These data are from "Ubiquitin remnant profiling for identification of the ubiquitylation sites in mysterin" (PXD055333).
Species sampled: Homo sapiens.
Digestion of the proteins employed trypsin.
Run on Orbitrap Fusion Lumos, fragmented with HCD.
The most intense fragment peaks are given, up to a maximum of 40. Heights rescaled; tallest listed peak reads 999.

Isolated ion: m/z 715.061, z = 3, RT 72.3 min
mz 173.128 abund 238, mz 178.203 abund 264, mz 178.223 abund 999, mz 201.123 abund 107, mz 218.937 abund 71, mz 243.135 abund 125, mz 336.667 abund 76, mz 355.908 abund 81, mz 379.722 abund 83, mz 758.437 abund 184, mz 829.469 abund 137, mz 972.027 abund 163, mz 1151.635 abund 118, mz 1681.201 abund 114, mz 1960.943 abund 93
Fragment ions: 173.128 is a2; 201.123 is b2; 379.722 is y5²⁺; 758.437 is y5; 829.469 is y6; 972.027 is y17²⁺
Matches:
1) SLSALSAYHTGLIAPMK(gg)IR (low, 60%)
Measured neutral mass: 2142.161 Da